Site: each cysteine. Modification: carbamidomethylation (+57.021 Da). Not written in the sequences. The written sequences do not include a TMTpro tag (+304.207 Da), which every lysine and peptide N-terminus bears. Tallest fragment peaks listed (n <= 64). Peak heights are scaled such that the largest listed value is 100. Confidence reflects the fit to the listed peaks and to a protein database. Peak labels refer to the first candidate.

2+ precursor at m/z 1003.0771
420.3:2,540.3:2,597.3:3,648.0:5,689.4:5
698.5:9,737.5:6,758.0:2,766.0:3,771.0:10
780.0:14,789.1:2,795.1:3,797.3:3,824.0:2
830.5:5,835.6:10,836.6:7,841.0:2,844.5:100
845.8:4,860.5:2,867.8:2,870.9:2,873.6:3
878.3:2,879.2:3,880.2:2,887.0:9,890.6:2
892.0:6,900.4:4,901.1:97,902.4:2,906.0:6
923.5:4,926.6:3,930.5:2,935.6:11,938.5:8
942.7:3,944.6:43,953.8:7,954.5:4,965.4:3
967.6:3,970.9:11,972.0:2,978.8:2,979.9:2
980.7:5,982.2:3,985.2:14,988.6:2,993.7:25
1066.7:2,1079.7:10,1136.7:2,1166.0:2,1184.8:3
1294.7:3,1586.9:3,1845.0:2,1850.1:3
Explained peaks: 926.6 (y(9)), 737.5 (b(1) +K), 923.5 (b(3) +VS), 980.7 (b(4) +G), 1079.7 (b(5) +V), 1136.7 (b(6) +G), 1294.7 (b(8) +GT), 698.5 (b(9)(2+) +T), 780.0 (b(10)(2+) +Y), 844.5 (b(11)(2+) +E), 901.1 (b(12)(2+) +I), 944.6 (b(13)(2+) +S), 771.0 (b(10)-H2O(2+)), 835.6 (b(11)-H2O(2+)), 935.6 (b(13)-H2O(2+)), 993.7 (prec-H2O(2+))
Best hit: KVSGVGGTTYEISV, 99%
Mods: only the fixed ones | Elemental formula: C77[13C]14H151N17[15N]4O28 | Theoretical neutral mass: 2004.1389 Da | Share of listed intensity explained: 67%

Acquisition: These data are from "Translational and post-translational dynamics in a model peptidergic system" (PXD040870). Sample from Rattus norvegicus. Experimental condition: strain: Sprague Dawley; material: supraoptic nucleus (neuronal cell bodies); group: treatments mixed within TMT plex: control and 48 h water deprivation; fraction: 13. The peptides result from digestion with trypsin. Tandem mass spectra were obtained on Orbitrap Fusion Lumos by means of CID fragmentation. Low-resolution MS/MS; allow 0.5 m/z on fragment masses.